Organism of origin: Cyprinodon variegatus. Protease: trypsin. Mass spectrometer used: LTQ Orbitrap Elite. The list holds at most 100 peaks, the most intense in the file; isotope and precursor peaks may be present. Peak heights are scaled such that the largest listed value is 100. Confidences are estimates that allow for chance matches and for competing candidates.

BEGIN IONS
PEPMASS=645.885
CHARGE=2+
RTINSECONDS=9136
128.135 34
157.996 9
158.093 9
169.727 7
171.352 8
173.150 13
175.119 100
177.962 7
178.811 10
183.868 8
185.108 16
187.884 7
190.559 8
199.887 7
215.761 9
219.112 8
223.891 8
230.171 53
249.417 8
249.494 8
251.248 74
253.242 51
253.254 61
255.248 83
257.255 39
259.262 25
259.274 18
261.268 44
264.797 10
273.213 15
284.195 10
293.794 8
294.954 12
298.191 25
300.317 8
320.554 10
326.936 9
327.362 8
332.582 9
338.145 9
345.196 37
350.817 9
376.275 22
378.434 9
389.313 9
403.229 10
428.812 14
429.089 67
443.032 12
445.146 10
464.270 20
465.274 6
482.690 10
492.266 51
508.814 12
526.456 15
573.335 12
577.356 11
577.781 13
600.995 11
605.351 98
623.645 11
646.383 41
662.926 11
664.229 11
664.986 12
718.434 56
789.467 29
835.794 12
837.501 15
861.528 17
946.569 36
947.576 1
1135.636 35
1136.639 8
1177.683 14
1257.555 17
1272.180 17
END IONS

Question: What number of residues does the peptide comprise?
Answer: Number of residues: 9.

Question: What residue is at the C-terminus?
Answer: It is arginine (R).

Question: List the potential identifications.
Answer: (+229.16)-DFIIAVIDR
Chance of being right: 0.99
Other candidates: none

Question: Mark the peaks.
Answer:
128.135,tag reporter
158.093,y1-NH3
175.119,y1
230.171,whole tag
284.195,internal IAV
345.196,b1
403.229,y3
464.270,a2
465.274,a2 M+1
492.266,b2
573.335,y5
577.356,a3
605.351,b3
718.434,b4
789.467,b5
946.569,y8
947.576,y8 M+1